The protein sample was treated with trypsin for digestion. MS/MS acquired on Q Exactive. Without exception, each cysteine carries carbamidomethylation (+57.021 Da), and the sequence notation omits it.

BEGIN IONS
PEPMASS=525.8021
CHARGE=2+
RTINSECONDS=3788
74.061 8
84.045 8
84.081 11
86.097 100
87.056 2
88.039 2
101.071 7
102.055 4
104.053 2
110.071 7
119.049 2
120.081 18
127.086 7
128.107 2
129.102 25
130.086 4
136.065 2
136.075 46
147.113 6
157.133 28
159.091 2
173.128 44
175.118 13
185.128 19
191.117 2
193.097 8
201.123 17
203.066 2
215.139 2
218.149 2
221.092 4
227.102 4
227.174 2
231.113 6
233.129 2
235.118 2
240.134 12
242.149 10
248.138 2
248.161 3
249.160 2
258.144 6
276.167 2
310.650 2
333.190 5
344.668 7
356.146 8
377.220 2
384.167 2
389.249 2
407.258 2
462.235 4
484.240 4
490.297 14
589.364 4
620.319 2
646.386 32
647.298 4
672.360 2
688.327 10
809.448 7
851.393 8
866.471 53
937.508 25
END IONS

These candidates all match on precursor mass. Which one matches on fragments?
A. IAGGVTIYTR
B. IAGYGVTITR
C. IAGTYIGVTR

Choose B, IAGYGVTITR. Matched b and y ions: 7 for A, 12 for B and 7 for C.

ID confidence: secure, 99%
Marked peaks: Imm-T at 74.06 | Imm-L/I at 86.10 | Imm-Y at 136.08 | a2 at 157.13 | int(VT-CO) at 173.13 | y1 at 175.12 | b2 at 185.13 | int(GY-CO) at 193.10 | int(VT) at 201.12 | int(TI) at 215.14 | int(GY) at 221.09 | int(GVT-H2O) at 240.13 | b3 at 242.15 | int(GVT) at 258.14 | y2 at 276.17 | y3 at 389.25 | b5 at 462.24 | y4 at 490.30 | y5 at 589.36 | y6 at 646.39 | y7 at 809.45 | y8 at 866.47 | y9 at 937.51